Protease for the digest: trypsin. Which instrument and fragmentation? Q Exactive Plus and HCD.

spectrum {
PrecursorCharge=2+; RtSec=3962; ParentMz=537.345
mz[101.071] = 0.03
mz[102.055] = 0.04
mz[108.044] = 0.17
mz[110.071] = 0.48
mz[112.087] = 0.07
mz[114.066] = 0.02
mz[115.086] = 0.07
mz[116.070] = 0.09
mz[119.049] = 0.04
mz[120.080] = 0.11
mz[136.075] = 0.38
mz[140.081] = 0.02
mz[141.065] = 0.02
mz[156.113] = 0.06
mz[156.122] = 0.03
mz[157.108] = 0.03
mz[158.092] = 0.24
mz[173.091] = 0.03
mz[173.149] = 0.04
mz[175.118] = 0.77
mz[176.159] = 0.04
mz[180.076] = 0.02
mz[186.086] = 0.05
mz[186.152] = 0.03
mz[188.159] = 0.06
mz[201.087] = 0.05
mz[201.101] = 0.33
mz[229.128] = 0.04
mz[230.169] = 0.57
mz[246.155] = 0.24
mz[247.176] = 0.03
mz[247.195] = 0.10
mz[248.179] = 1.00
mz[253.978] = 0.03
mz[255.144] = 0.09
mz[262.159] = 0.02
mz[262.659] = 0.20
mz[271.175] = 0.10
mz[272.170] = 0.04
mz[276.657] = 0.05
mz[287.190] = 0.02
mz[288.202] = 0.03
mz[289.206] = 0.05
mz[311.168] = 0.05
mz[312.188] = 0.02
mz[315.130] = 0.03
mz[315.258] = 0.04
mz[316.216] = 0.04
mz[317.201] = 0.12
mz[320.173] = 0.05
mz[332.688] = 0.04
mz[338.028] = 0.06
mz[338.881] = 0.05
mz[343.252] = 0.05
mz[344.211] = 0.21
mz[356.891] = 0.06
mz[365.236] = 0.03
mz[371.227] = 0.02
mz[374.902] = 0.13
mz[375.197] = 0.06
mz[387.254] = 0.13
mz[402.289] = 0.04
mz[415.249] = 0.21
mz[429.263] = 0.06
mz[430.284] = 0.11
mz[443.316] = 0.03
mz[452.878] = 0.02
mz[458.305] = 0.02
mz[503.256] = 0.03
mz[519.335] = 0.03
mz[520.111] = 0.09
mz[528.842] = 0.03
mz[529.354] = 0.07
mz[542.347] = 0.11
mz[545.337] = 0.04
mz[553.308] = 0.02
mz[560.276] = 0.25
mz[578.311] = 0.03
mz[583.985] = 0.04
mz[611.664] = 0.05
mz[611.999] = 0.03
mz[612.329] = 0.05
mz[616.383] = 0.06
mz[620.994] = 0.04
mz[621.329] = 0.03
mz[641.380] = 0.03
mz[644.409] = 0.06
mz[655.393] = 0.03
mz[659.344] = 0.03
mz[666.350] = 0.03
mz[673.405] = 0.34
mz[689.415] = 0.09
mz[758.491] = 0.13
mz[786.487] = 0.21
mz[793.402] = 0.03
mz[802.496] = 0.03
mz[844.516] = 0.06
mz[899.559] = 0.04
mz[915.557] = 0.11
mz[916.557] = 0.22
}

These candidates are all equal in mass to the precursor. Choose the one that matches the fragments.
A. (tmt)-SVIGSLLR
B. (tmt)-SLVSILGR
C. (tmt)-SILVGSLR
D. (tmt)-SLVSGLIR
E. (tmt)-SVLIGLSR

D, that is, (tmt)-SLVSGLIR. Matched b and y ions by option: 8 for A, 9 for B, 7 for C, 11 for D and 5 for E.

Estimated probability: 0.99
Peak annotations:
- 112.087: imm. R-NH3
- 157.108: y1-H2O
- 158.092: y1-NH3
- 175.118: y1
- 230.169: tag ion
- 271.175: y2-NH3
- 288.202: y2
- 289.206: a1
- 317.201: b1
- 371.227: internal SGLI
- 402.289: a2
- 430.284: b2
- 458.305: y4
- 529.354: b3
- 545.337: y5
- 616.383: b4
- 644.409: y6
- 655.393: b5-H2O
- 673.405: b5
- 758.491: a6
- 786.487: b6